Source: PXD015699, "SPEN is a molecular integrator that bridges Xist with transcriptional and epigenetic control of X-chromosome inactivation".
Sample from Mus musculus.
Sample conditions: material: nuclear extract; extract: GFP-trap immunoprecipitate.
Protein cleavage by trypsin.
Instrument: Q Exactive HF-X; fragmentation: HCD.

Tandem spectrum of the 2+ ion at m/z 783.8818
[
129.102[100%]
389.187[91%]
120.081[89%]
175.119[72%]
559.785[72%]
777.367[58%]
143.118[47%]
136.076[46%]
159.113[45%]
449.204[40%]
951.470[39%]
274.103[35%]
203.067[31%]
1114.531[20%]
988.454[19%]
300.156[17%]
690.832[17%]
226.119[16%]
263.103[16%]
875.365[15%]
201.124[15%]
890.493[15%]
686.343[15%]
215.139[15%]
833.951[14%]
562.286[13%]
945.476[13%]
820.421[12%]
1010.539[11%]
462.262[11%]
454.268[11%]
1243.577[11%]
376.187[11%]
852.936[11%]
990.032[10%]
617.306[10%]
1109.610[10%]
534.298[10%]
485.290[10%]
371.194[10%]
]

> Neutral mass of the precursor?
With 1.00728 as the proton mass, (m/z − 1.00728) × 2 = 1565.749 Da.

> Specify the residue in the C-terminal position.
That is arginine (R).

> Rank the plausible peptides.
  SVFDILDGEEMRR, very high

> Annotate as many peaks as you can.
imm F 120.081
a2 159.113
y1 175.119
FD internal 263.103
FDI internal 376.187
y6++ 389.187
b4 449.204
y3 462.262
y9++ 559.785
b5 562.286
y11++ 690.832
y6 777.367
y7-NH3 875.365
y8-NH3 988.454

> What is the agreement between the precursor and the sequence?
The theoretical m/z is 783.8827, which gives an error of -1.1 ppm.

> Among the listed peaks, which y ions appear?
y1, y3, y6, y9 and y11.

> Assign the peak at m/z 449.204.
At m/z 449.204: b4, corresponding to the first 4 residues (SVFD), charge 1+.